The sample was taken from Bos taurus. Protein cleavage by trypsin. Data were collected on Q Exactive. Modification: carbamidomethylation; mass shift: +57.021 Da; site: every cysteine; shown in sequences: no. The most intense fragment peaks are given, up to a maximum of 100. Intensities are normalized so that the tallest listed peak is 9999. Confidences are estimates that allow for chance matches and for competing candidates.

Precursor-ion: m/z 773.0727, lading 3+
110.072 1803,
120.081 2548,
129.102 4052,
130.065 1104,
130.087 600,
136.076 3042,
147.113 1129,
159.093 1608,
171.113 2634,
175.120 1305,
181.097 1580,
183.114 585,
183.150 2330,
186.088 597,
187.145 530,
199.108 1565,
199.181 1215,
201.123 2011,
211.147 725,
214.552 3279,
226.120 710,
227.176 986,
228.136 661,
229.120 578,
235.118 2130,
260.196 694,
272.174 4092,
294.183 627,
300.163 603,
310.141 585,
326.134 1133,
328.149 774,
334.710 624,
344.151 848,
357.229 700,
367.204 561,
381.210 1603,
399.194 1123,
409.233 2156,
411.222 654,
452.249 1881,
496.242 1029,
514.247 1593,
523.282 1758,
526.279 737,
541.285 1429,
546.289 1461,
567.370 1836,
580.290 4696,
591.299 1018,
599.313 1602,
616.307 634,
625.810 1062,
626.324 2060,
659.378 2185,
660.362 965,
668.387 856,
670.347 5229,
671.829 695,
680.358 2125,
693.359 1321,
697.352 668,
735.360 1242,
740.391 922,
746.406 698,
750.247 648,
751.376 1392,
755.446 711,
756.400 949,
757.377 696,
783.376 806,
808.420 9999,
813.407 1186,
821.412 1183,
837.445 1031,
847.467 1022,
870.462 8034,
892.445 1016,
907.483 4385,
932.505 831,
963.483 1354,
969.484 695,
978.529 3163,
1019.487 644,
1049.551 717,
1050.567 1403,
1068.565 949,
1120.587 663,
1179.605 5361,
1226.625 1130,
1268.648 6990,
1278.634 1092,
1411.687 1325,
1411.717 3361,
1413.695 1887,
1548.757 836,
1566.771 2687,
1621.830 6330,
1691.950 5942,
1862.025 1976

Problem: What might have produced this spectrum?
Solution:
1) RLSPITSDPTEAAAVGAVEASFK | 99%

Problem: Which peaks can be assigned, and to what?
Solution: y1+ +K (147.113); y2+ +F (294.183); y3+ +S (381.210); y4+ +A (452.249); y6+ +VE (680.358); y8+ +GA (808.420); y9+ +V (907.483); y10+ +A (978.529); y11+ +A (1049.551); y12+ +A (1120.587); b3+ +RLS (357.229); b5+ +PI (567.370); b6++ +T (334.710); b7+ +S (755.446); b8+ +D (870.462); b10+ +PT (1068.565); b11++ +E (599.313); b12+ +A (1268.648); b13++ +A (670.347); y1-H2O+ (129.102); y1-NH3+ (130.087); y7-H2O++ (367.204); b10-H2O+ (1050.567); b10-NH3++ (526.279); b11-H2O+ (1179.605); b12-H2O++ (625.810); b12-NH3++ (626.324); b14-NH3++ (697.352); b15-H2O++ (746.406); internal AVG (228.136); internal PTE-H2O (310.141); internal PTE (328.149); internal PITSD (514.247); immonium F (120.081)